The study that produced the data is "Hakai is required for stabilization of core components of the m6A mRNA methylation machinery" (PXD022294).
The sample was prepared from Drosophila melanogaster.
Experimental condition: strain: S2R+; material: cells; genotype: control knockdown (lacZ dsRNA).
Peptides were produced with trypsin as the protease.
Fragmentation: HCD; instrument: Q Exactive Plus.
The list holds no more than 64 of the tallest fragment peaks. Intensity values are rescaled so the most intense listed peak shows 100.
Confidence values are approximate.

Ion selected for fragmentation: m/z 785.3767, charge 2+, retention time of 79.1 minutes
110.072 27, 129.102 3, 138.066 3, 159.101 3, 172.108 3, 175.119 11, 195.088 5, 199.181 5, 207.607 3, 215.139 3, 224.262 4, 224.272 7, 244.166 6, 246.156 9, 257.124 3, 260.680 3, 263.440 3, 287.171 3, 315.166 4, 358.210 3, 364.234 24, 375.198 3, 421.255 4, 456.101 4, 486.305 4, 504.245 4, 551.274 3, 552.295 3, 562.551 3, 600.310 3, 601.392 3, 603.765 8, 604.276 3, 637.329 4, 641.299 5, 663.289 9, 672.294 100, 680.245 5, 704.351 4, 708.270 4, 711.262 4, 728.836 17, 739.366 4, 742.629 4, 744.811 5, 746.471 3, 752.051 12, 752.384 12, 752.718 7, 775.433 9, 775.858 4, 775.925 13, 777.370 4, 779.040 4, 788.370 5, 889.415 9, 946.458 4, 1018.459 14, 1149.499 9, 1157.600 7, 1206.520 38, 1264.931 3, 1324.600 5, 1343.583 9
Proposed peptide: ILHGMETFHEEAR (confidence 99%)
Mods: none
Formula: C68H104N20O21S
Error: -1.1 ppm
Cleavages seen: 12 of 12
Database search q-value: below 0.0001
Precursor neutral mass: 1568.739 Da
Labelled peaks: imm. H (110.072), y1 (175.119), internal-HG (195.088), a2 (199.181), y2 (246.156), b3 (364.234), y3 (375.198), b4 (421.255), y4 (504.245), b5 (552.295), y10^2 (603.765), y5 (641.299), y11-H2O^2 (663.289), y11^2 (672.294), y12^2 (728.836), y6 (788.370), y7 (889.415), y8 (1018.459), y9 (1149.499), y10 (1206.520), b11 (1324.600), y11 (1343.583)